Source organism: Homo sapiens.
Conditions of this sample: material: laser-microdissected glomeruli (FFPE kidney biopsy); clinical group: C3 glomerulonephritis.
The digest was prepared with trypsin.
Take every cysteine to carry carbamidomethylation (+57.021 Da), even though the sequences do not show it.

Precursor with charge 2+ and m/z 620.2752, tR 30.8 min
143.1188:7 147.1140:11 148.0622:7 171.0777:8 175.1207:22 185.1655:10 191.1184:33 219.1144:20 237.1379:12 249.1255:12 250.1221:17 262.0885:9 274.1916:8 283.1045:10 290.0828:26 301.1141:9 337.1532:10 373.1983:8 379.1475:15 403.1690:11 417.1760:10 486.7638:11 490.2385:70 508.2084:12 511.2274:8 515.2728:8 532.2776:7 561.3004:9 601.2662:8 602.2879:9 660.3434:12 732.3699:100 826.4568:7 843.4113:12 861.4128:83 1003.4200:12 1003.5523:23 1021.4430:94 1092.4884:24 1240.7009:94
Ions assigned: 175.1207 y1, 490.2385 y5, 732.3699 y7, 861.4128 y8, 1021.4430 y9, 511.2274 y9^2, 1092.4884 y10, 219.1144 b2, 379.1475 b3, 601.2662 y6-H2O, 843.4113 y8-H2O, 191.1184 a2, 262.0885 int. CE-CO, 283.1045 int. EGN-H2O, 290.0828 int. CE, 301.1141 int. EGN, 403.1690 int. CEL
Candidate sequences:
  FACELEGNSGR [99%]
PTMs: only the fixed ones
Formula: C50H78N16O19S
Mass error: +0.7 ppm
Bond coverage: 6 of 10
From protein: Indolethylamine N-methyltransferase (INMT, O95050)
Organism: Homo sapiens
Precursor neutral mass: 1238.536 Da
Stretches of unproven order: L5-E6, G7-G10